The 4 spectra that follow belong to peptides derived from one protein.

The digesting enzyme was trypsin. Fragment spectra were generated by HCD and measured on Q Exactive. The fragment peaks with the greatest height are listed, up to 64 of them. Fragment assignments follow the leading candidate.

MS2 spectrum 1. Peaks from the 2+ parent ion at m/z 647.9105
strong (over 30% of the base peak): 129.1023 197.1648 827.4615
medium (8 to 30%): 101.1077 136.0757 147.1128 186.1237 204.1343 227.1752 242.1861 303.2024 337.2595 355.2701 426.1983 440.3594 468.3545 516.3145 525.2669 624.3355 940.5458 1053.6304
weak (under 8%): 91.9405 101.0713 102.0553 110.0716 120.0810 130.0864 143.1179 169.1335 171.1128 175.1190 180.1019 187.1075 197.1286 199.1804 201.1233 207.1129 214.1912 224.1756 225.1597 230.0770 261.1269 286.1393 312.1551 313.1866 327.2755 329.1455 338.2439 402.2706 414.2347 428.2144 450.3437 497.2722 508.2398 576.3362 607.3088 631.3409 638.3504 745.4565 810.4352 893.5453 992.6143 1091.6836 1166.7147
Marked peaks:
m/z 147.11: y1 +K
m/z 204.13: y2 +G
m/z 303.20: y3 +V
m/z 402.27: y4 +V
m/z 516.31: y5 +N
m/z 631.34: y6 +D
m/z 827.46: y8 +PV
m/z 414.23: y8(2+)
m/z 940.55: y9 +L
m/z 1053.63: y10 +L
m/z 1166.71: y11 +L
m/z 242.19: b2 +KL
m/z 355.27: b3 +L
m/z 468.35: b4 +L
m/z 893.55: b8
m/z 992.61: b9 +V
m/z 1091.68: b10 +V
m/z 129.10: y1-H2O
m/z 130.09: y1-NH3
m/z 186.12: y2-H2O
m/z 187.11: y2-NH3
m/z 810.44: y8-NH3
m/z 224.18: b2-H2O
m/z 225.16: b2-NH3
m/z 337.26: b3-H2O
m/z 338.24: b3-NH3
m/z 450.34: b4-H2O
m/z 101.11: a1
m/z 214.19: a2
m/z 327.28: a3
m/z 440.36: a4
m/z 169.13: int. PV-CO
m/z 197.13: int. PV
m/z 199.18: int. LL-CO
m/z 227.18: int. LL
m/z 230.08: int. DN
m/z 312.16: int. PVD
m/z 313.19: int. NVV
m/z 329.15: int. VDN
m/z 426.20: int. PVDN
m/z 428.21: int. VDNV
m/z 525.27: int. PVDNV
m/z 624.34: int. PVDNVV
What it could be:
1. KLLLPVDNVVGK (prob. 0.99)

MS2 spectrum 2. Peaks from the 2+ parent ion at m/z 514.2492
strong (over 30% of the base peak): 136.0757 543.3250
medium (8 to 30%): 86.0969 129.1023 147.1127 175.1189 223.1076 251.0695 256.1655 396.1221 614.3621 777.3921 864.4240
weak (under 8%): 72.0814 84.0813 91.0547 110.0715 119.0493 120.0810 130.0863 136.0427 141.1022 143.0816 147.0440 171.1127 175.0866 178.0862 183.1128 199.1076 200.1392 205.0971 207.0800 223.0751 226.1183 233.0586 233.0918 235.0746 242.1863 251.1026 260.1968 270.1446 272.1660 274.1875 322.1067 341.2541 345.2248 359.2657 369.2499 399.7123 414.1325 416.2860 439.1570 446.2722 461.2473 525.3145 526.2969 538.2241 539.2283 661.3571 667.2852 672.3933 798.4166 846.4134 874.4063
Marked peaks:
m/z 175.12: y1 +R
m/z 274.19: y2 +V
m/z 345.22: y3 +A
m/z 446.27: y4 +T
m/z 543.33: y5 +P
m/z 272.17: y5(2+)
m/z 614.36: y6 +A
m/z 777.39: y7 +M[+31.9898]
m/z 864.42: y8 +S
m/z 251.10: b2 +YS
m/z 414.13: b3 +M[+31.9898]
m/z 525.31: y5-H2O
m/z 526.30: y5-NH3
m/z 846.41: y8-H2O
m/z 233.09: b2-H2O
m/z 396.12: b3-H2O
m/z 223.11: a2
m/z 171.11: int. AV
m/z 199.11: int. PT
m/z 207.08: int. M[+31.9898]A-CO
m/z 223.08: int. SM[+31.9898]-CO
m/z 233.06: int. SM[+31.9898]-H2O
m/z 235.07: int. M[+31.9898]A
m/z 251.07: int. SM[+31.9898]
m/z 270.14: int. APT
m/z 322.11: int. SM[+31.9898]A
m/z 72.08: Imm-V
m/z 136.08: Imm-Y
What it could be:
1. YSM[+31.9898]APTAVR (prob. 0.90)

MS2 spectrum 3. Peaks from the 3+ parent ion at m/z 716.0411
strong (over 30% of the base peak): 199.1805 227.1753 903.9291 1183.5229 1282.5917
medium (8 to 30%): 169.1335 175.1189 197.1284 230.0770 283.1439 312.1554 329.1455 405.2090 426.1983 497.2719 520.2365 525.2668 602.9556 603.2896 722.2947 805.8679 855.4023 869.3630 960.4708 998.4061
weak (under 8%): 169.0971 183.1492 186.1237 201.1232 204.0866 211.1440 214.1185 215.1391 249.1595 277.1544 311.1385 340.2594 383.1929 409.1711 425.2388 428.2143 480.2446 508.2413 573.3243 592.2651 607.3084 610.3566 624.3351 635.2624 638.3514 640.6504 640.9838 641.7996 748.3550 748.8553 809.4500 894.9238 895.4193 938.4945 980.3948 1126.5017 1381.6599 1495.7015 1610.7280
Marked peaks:
m/z 175.12: y1 +R
m/z 405.21: y3 +TE
m/z 520.24: y4 +D
m/z 635.26: y5 +N[+0.9840]
m/z 722.29: y6 +S
m/z 869.36: y7 +F
m/z 998.41: y8 +E
m/z 1126.50: y9 +K
m/z 1183.52: y10 +G
m/z 592.27: y10(2+)
m/z 1282.59: y11 +V
m/z 641.80: y11(2+)
m/z 1381.66: y12 +V
m/z 1495.70: y13 +N
m/z 748.36: y13(2+)
m/z 1610.73: y14 +D
m/z 805.87: y14(2+)
m/z 855.40: y15(2+) +V
m/z 903.93: y16(2+) +P
m/z 602.96: y16(3+)
m/z 960.47: y17(2+) +L
m/z 640.65: y17(3+)
m/z 227.18: b2 +LL
m/z 340.26: b3 +L
m/z 980.39: y8-H2O
m/z 894.92: y16-H2O(2+)
m/z 895.42: y16-NH3(2+)
m/z 199.18: a2
m/z 169.13: int. PV-CO
m/z 183.15: int. LP-CO
m/z 186.12: int. GK
m/z 197.13: int. PV
m/z 211.14: int. LP
m/z 214.12: int. NV
m/z 230.08: int. DN
m/z 312.16: int. PVD
m/z 329.15: int. VDN
m/z 425.24: int. LPVD
m/z 426.20: int. PVDN
m/z 428.21: int. VDNV
m/z 525.27: int. PVDNV
m/z 624.34: int. PVDNVV
m/z 603.29: y16(3+)+i
m/z 640.98: y17(3+)+i
m/z 748.86: y13(2+)+i
What it could be:
1. LLLPVDNVVGKEFSN[+0.9840]DTER (prob. 0.99)

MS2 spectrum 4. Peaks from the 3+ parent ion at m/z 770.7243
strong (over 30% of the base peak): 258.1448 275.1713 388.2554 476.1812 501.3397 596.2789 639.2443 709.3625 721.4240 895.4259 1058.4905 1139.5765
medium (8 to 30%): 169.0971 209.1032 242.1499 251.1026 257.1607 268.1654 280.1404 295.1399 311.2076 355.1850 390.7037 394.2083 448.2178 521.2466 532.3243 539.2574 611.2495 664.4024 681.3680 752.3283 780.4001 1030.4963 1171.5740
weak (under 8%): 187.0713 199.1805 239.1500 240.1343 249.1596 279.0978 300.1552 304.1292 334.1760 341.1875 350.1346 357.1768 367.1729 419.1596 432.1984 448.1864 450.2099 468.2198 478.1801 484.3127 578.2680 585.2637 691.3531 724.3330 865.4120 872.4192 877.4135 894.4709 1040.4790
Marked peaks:
m/z 275.17: y2 +QK
m/z 388.26: y3 +I
m/z 501.34: y4 +L
m/z 664.40: y5 +Y
m/z 721.42: y6 +G
m/z 872.42: y7 +C[+47.9847]
m/z 1139.58: y10 +PAV
m/z 209.10: b2 +AH
m/z 280.14: b3 +A
m/z 367.17: b4 +S
m/z 468.22: b5 +T
m/z 539.26: b6 +A
m/z 596.28: b7 +G
m/z 709.36: b8 +L
m/z 355.19: b8(2+)
m/z 780.40: b9 +A
m/z 390.70: b9(2+)
m/z 895.43: b10 +D
m/z 448.22: b10(2+)
m/z 1058.49: b11 +Y
m/z 1171.57: b12 +L
m/z 257.16: y2-H2O
m/z 258.14: y2-NH3
m/z 484.31: y4-NH3
m/z 450.21: b5-H2O
m/z 521.25: b6-H2O
m/z 578.27: b7-H2O
m/z 691.35: b8-H2O
m/z 877.41: b10-H2O
m/z 1040.48: b11-H2O
m/z 681.37: a8
m/z 1030.50: a11
m/z 169.10: int. PA
m/z 187.07: int. AD
m/z 242.15: int. IQ
m/z 251.10: int. DY-CO
m/z 268.17: int. PAV
m/z 279.10: int. DY
m/z 300.16: int. LAD
m/z 334.18: int. GYL
m/z 350.13: int. ADY
m/z 357.18: int. GLAD
m/z 419.16: int. PAVC[+47.9847]
m/z 476.18: int. PAVC[+47.9847]G
m/z 639.24: int. PAVC[+47.9847]GY
What it could be:
1. AHASTAGLADYLPAVC[+47.9847]GYLIQK (prob. 0.90)

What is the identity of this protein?
Phosphoglycerate kinase (pgk, A3DBQ0, Acetivibrio thermocellus).

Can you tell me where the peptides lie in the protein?
YSMAPTAVR (75-83), AHASTAGLADYLPAVCGYLIQK (156-177), KLLLPVDNVVGK (263-274), LLLPVDNVVGKEFSNDTER (264-282).

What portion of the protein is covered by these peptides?
51/397 residues (13%).